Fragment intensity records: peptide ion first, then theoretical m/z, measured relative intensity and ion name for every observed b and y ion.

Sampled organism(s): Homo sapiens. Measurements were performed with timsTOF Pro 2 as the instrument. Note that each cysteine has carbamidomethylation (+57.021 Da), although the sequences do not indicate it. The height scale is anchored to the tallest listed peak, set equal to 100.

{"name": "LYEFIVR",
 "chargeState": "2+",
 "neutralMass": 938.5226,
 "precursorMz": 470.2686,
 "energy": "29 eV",
 "mass": [826.45, 663.38, 534.34, 387.27, 277.15],
 "ab": [100, 94, 88, 34, 40],
 "annotation": ["y6", "y5", "y4", "y3", "b2"]}

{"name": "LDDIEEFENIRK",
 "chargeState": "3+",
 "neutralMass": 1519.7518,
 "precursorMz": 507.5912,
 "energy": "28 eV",
 "mass": [1064.54, 935.49, 806.45, 704.34, 659.38, 646.83, 589.31, 532.77, 530.34, 468.25, 457.23, 416.30, 403.73, 344.15, 229.12],
 "ab": [73, 67, 100, 42, 53, 60, 69, 72, 53, 33, 27, 71, 54, 88, 28],
 "annotation": ["y8", "y7", "y6", "y11^2+", "y5", "y10^2+", "y9^2+", "y8^2+", "y4", "y7^2+", "b4", "y3", "y6^2+", "b3", "b2"]}

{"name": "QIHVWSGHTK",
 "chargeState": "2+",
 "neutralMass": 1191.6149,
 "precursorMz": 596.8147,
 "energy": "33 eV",
 "mass": [951.48, 945.47, 814.42, 751.39, 715.35, 664.36, 529.27, 478.28, 442.24, 385.22, 379.21, 248.16, 242.15],
 "ab": [23, 23, 50, 11, 100, 41, 43, 56, 59, 33, 61, 59, 49],
 "annotation": ["y8", "b8", "y7", "b6", "y6", "b5", "y5", "b4", "y4", "y3", "b3", "y2", "b2"]}

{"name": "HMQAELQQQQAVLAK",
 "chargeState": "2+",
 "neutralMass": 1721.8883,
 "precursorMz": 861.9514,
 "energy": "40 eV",
 "mass": [1392.67, 1094.50, 1013.57, 966.45, 838.39, 710.33, 597.24, 501.34, 468.20, 430.30, 397.17, 331.23, 269.11],
 "ab": [18, 39, 100, 21, 21, 41, 95, 79, 62, 91, 68, 20, 18],
 "annotation": ["b12", "b9", "y9", "b8", "b7", "b6", "b5", "y5", "b4", "y4", "b3", "y3", "b2"]}

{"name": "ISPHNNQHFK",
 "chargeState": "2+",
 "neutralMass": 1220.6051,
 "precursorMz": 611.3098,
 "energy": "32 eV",
 "mass": [1075.51, 1021.50, 924.44, 791.38, 787.38, 673.34, 663.32, 559.30, 294.18],
 "ab": [46, 20, 50, 24, 70, 84, 80, 100, 50],
 "annotation": ["b9", "y8", "y7", "b7", "y6", "y5", "b6", "y4", "y2"]}

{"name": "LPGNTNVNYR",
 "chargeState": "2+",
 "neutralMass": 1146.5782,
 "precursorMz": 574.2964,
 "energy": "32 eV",
 "mass": [1034.50, 937.45, 880.43, 766.38, 551.29, 452.23, 382.21, 338.18],
 "ab": [50, 54, 54, 22, 100, 24, 57, 52],
 "annotation": ["y9", "y8", "y7", "y6", "y4", "y3", "b4", "y2"]}

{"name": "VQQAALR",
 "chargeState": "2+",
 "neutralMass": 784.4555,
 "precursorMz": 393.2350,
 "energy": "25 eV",
 "mass": [686.39, 558.34, 430.28, 359.24, 356.19, 288.20, 228.13],
 "ab": [24, 100, 24, 6, 10, 6, 13],
 "annotation": ["y6", "y5", "y4", "y3", "b3", "y2", "b2"]}

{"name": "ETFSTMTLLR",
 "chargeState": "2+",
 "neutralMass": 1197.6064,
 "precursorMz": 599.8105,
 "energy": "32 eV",
 "mass": [1069.57, 968.52, 821.45, 734.42, 633.38, 502.33, 401.29, 378.17, 231.10],
 "ab": [23, 49, 85, 83, 69, 100, 62, 41, 52],
 "annotation": ["y9", "y8", "y7", "y6", "y5", "y4", "y3", "b3", "b2"]}

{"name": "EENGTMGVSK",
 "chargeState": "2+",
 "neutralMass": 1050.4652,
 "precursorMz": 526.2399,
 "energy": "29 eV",
 "mass": [793.39, 719.27, 679.34, 622.32, 531.20, 521.28, 390.23, 373.14, 333.21],
 "ab": [42, 75, 98, 40, 63, 22, 100, 50, 40],
 "annotation": ["y8", "b7", "y7", "y6", "b5", "y5", "y4", "b3", "y3"]}

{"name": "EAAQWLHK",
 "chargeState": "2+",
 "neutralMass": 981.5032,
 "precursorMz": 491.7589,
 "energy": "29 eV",
 "mass": [853.47, 836.40, 782.43, 711.39, 699.35, 583.34, 397.26, 284.17],
 "ab": [40, 19, 40, 46, 67, 100, 75, 75],
 "annotation": ["y7", "b7", "y6", "y5", "b6", "y4", "y3", "y2"]}

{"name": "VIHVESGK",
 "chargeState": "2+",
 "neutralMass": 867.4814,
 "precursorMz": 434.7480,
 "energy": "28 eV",
 "mass": [769.42, 665.36, 656.34, 578.33, 519.28, 449.29, 420.21, 350.22, 291.17],
 "ab": [23, 21, 83, 22, 100, 24, 98, 31, 47],
 "annotation": ["y7", "b6", "y6", "b5", "y5", "b4", "y4", "b3", "y3"]}

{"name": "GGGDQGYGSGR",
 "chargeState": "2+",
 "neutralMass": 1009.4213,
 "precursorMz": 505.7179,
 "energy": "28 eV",
 "mass": [839.36, 724.34, 596.28, 539.26, 472.18, 415.16, 376.19, 319.17, 287.10],
 "ab": [29, 41, 71, 67, 9, 17, 100, 34, 24],
 "annotation": ["y8", "y7", "y6", "y5", "b6", "b5", "y4", "y3", "b4"]}

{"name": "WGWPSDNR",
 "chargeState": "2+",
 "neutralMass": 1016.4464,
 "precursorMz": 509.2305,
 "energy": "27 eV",
 "mass": [831.37, 774.35, 588.27, 527.24, 491.22, 430.19, 404.19, 289.16, 244.11],
 "ab": [15, 6, 100, 11, 11, 13, 6, 12, 5],
 "annotation": ["y7", "y6", "y5", "b4", "y4", "b3", "y3", "y2", "b2"]}

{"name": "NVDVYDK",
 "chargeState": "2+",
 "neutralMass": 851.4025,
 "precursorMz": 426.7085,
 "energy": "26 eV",
 "mass": [738.37, 639.30, 524.27, 428.21, 425.20, 329.15, 262.14],
 "ab": [30, 100, 48, 7, 63, 17, 43],
 "annotation": ["y6", "y5", "y4", "b4", "y3", "b3", "y2"]}